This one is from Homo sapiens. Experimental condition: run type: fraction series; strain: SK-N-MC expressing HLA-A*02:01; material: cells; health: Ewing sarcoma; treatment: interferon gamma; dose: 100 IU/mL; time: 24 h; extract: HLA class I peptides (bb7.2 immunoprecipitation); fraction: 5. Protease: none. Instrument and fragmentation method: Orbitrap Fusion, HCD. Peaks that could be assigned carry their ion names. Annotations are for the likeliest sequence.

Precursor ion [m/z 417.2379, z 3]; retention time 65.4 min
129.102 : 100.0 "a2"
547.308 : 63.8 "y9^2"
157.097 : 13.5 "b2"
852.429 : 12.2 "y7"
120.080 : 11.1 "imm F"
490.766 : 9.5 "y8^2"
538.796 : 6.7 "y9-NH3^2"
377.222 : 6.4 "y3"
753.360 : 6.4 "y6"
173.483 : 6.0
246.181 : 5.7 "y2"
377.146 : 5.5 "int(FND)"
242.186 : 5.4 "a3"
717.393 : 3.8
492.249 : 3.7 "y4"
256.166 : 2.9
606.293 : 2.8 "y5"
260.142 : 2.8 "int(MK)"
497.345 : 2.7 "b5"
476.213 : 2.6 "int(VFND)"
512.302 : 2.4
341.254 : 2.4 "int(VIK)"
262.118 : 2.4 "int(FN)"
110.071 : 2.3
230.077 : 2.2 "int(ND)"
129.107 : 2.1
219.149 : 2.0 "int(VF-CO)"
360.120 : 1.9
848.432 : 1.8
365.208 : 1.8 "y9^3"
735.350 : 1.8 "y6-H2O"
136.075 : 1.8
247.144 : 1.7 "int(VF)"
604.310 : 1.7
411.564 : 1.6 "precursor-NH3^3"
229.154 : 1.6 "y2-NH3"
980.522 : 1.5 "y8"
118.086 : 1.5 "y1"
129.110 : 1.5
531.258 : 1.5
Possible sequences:
1) GVIKVFNDMKV 0.99
Modifications: none
Elemental formula: C57H96N14O15S
Precursor mass error: +1.5 ppm
Share of listed intensity explained: 90%
Backbone bonds with an ion: 9 of 10
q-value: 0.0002
Protein match: Cofilin-1 (CFL1, P23528)
Neutral mass: 1248.692 Da
Residues the ladder does not order: G1-V2